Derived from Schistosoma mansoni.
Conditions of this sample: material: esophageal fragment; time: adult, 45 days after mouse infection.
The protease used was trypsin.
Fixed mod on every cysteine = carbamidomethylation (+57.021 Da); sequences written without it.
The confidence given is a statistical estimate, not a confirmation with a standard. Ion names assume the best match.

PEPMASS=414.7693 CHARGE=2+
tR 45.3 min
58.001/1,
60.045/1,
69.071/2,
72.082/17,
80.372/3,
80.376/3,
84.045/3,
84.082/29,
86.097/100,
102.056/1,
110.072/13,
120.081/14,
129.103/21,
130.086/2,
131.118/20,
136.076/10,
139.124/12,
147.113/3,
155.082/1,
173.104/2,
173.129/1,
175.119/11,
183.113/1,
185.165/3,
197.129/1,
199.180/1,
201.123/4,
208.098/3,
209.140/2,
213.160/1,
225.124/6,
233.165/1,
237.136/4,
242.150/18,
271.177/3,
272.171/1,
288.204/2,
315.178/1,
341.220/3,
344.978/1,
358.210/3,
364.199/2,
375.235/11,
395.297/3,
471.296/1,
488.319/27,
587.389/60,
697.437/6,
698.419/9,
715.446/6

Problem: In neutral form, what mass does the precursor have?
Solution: Neutral mass: 827.524 Da; formula: (m/z − 1.00728) × 2.

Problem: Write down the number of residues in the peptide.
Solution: Its length is 7 residues.

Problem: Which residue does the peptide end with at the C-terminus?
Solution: Arginine, written R.

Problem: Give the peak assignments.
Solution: immonium L/I at 86.097, y5 at 587.389, y4 at 488.319, b2 at 242.150, immonium V at 72.082, y1 at 175.119, y3 at 375.235, y6-NH3 at 698.419, b2-NH3 at 225.124, y6-H2O at 697.437, y6 at 715.446, LS internal at 201.123, y3-NH3 at 358.210, VL-CO internal at 185.165, immonium Q-NH3 at 84.045, y2-NH3 at 271.177, b3 at 341.220, y2 at 288.204, VL internal at 213.160, immonium S at 60.045, LS-H2O internal at 183.113, y4-NH3 at 471.296, LS-CO internal at 173.129

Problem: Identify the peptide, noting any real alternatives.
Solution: LQVLSLR
Conf.: 0.99

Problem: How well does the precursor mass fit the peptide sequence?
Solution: Calculated m/z: 414.7687; error: +1.4 ppm.